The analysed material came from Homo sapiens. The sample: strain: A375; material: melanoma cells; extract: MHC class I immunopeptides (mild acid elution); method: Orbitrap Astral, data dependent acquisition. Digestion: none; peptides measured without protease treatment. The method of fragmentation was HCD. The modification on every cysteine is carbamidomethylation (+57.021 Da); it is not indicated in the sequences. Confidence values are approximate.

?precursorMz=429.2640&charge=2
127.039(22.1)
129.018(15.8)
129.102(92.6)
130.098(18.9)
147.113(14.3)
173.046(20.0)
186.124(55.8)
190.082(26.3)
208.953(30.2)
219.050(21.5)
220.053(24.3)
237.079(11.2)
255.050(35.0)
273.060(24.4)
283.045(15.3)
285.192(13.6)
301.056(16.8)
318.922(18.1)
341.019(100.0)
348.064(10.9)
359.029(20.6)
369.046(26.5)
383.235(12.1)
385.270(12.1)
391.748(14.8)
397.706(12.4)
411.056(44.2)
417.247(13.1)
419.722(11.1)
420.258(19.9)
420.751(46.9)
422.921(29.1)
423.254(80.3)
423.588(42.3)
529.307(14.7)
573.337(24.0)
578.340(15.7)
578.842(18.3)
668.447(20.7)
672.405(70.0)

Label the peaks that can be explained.
y2 +NG = 190.082, y6 = 573.337, y7 +V = 672.405, b2 +GK = 186.124, b3 +V = 285.192, b7 = 668.447, b8(2+) +N = 391.748, b8-NH3(2+) = 383.235, parent-H2O(2+) = 420.258, parent-NH3(2+) = 420.751

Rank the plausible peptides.
GKVKVGVNG (confident)

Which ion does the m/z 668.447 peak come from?
The annotation at m/z 668.447 is b7, which stands for the first 7 residues (GKVKVGV), charge 1+.